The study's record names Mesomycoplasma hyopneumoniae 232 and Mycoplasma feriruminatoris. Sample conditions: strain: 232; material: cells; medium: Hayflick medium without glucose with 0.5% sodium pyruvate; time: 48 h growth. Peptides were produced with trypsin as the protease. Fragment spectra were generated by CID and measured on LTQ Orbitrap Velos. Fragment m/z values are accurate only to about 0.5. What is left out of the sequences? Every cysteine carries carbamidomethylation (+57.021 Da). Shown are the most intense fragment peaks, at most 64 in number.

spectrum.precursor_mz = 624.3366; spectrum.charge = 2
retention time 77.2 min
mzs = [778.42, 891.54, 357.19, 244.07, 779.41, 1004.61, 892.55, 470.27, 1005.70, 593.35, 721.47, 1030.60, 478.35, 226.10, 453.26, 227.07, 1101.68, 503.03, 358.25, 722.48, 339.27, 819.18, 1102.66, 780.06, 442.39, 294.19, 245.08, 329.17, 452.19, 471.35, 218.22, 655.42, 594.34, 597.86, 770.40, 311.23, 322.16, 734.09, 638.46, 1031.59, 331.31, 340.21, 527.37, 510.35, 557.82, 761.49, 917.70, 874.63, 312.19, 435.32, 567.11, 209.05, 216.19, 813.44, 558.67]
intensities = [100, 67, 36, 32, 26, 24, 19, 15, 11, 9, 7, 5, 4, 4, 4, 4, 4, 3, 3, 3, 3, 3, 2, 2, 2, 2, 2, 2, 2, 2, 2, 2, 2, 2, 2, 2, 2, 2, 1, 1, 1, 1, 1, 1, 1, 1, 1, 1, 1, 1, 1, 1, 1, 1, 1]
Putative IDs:
1. DQILGQDFLAK, 99%
Modifications: none
Formula: C56H90N14O18
Precursor error: +2.3 ppm
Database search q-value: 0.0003
From protein: Uncharacterized protein (mhp385, Q600R9)
Residues: 272-282
Taxon: Mesomycoplasma hyopneumoniae
Neutral mass: 1246.659 Da
Order not shown by the fragments: D1-Q2
Labelled peaks:
| m/z | ion |
|---|---|
| 218.22 | y2 |
| 226.10 | b2-H2O |
| 244.07 | b2 |
| 329.17 | a3 |
| 331.31 | y3 |
| 339.27 | b3-H2O |
| 357.19 | b3 |
| 358.25 | b3 isotope |
| 442.39 | a4 |
| 453.26 | b4-NH3 |
| 470.27 | b4 |
| 471.35 | b4 isotope |
| 478.35 | y4 |
| 503.03 | y9++ |
| 593.35 | y5 |
| 594.34 | y5 isotope |
| 655.42 | b6 |
| 721.47 | y6 |
| 722.48 | y6 isotope |
| 778.42 | y7 |
| 779.41 | y7 isotope |
| 891.54 | y8 |
| 892.55 | y8 isotope |
| 1004.61 | y9 |
| 1005.70 | y9 isotope |
| 1030.60 | b9 |
| 1031.59 | b9 isotope |
| 1101.68 | b10 |
| 1102.66 | b10 isotope |